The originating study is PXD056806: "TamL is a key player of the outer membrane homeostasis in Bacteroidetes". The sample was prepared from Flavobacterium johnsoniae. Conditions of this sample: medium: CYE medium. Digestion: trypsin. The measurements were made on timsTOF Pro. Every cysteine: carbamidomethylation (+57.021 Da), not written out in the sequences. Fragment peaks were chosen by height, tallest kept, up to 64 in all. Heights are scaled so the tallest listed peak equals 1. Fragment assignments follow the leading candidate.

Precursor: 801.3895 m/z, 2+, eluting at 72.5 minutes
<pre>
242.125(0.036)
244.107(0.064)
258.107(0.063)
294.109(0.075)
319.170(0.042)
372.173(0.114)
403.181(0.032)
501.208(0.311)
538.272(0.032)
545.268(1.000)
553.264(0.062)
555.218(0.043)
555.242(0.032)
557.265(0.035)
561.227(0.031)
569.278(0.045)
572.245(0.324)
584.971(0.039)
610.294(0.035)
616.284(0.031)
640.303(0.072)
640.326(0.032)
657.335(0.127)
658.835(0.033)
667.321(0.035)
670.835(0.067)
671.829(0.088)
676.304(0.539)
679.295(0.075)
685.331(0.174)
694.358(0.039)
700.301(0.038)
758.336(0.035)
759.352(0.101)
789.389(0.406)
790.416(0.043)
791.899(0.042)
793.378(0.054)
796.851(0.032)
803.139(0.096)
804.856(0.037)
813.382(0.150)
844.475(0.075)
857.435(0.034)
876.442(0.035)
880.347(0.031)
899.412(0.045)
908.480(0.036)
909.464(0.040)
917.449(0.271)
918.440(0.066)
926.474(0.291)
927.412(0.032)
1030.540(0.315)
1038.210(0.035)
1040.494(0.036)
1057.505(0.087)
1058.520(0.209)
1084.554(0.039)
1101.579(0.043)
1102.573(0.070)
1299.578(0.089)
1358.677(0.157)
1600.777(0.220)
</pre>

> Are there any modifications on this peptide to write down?
Negative.

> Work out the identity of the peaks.
319.170  y3 +GSR
545.268  y5 +PE
676.304  y6 +M
789.389  y7 +L
917.449  y8 +Q
1030.540  y9 +L
1101.579  y10 +A
1358.677  y12 +QE
244.107  b2 +GW
372.173  b3 +Q
501.208  b4 +E
572.245  b5 +A
685.331  b6 +L
813.382  b7 +Q
926.474  b8 +L
1057.505  b9 +M
1084.554  y10-NH3
670.835  y12-H2O²⁺
555.218  b5-NH3
667.321  b6-H2O
908.480  b8-H2O
909.464  b8-NH3
1040.494  b9-NH3
657.335  a6
258.107  internal-QE

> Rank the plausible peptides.
GWQEALQLMPEGSR
Probability: 99%
Could also be: -

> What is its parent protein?
Peptidyl-prolyl cis-trans isomerase (BKM63_22940, A0A1J7BM28), residues 159 to 172.